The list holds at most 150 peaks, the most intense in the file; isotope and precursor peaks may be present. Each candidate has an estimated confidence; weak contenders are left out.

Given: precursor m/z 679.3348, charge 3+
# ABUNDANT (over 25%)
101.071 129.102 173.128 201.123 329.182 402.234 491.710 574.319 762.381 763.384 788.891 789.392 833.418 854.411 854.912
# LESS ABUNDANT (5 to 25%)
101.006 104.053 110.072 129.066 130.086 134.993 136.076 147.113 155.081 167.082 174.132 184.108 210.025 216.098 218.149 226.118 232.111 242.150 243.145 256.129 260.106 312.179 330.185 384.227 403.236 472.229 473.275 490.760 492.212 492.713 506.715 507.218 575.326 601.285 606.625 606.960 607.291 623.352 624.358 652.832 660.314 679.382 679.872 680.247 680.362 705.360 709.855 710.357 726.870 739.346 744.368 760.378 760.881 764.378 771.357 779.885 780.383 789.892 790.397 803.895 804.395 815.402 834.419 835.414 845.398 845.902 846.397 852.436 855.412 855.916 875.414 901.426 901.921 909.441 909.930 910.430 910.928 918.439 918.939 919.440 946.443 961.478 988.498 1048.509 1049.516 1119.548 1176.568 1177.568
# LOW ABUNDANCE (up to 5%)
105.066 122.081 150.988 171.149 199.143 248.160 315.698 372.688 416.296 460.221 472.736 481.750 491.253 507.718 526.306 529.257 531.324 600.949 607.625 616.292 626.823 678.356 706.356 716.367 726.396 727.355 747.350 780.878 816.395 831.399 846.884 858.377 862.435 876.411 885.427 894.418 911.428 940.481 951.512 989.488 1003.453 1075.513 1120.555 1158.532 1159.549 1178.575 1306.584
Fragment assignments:
m/z 147.113: y1 +K
m/z 248.160: y2 +T
m/z 402.234: y4 +PG
m/z 473.275: y5 +A
m/z 574.319: y6 +T
m/z 705.360: y7 +M
m/z 762.381: y8 +G
m/z 833.418: y9 +A
m/z 961.478: y10 +Q
m/z 1048.509: y11 +S
m/z 1119.548: y12 +A
m/z 1176.568: y13 +G
m/z 652.832: y14^2 +K
m/z 709.855: y15^2 +N
m/z 760.378: y16^2 +T
m/z 788.891: y17^2 +G
m/z 854.411: y18^2 +M
m/z 918.439: y19^2 +Q
m/z 201.123: b2 +SL
m/z 329.182: b3 +Q
m/z 460.221: b4 +M
m/z 1075.513: b11
m/z 129.102: y1-H2O
m/z 130.086: y1-NH3
m/z 384.227: y4-H2O
m/z 744.368: y8-H2O
m/z 372.688: y8-H2O^2
m/z 815.402: y9-H2O
m/z 816.395: y9-NH3
m/z 1159.549: y13-NH3
m/z 779.885: y17-H2O^2
m/z 780.383: y17-NH3^2
m/z 845.398: y18-H2O^2
m/z 909.441: y19-H2O^2
m/z 909.930: y19-NH3^2
m/z 529.257: b11-H2O^2
m/z 173.128: a2
m/z 129.066: internal GA
m/z 155.081: internal PG
m/z 216.098: internal TN
m/z 226.118: internal APG
m/z 232.111: internal QM-CO
m/z 242.150: internal LQ
m/z 243.145: internal NK
m/z 256.129: internal PGT
m/z 260.106: internal QM
m/z 101.071: Imm-Q
m/z 104.053: Imm-M
m/z 174.132: a2 13C
m/z 330.185: b3 13C
m/z 403.236: y4 13C
m/z 575.326: y6 13C
m/z 710.357: y15^2 13C
m/z 760.881: y16^2 13C
m/z 763.384: y8 13C
m/z 780.878: y17-NH3^2 13C
m/z 789.392: y17^2 13C
m/z 789.892: y17^2 13C2
m/z 790.397: y17^2 13C3
m/z 834.419: y9 13C
m/z 845.902: y18-H2O^2 13C
m/z 846.397: y18-H2O^2 13C2
m/z 854.912: y18^2 13C
m/z 855.412: y18^2 13C2
m/z 855.916: y18^2 13C3
m/z 910.430: y19-NH3^2 13C
m/z 910.928: y19-NH3^2 13C2
m/z 911.428: y19-NH3^2 13C3
m/z 918.939: y19^2 13C
m/z 919.440: y19^2 13C2
m/z 1049.516: y11 13C
m/z 1120.555: y12 13C
m/z 1177.568: y13 13C
m/z 1178.575: y13 13C2
Sequences that fit:
#1 SLQMGTNKGASQAGMTAPGTK [0.99]
Modifications: none
Chemical formula: C82H142N26O30S2
Precursor error: -0.0 ppm
Explained intensity: 69%
Bonds covered: 18 of 20
Organism: Homo sapiens
Precursor neutral mass: 2034.983 Da
Residues the ladder does not order: S1-L2, P18-G19

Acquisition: Organism(s): Homo sapiens. The peptide ions were fragmented by HCD.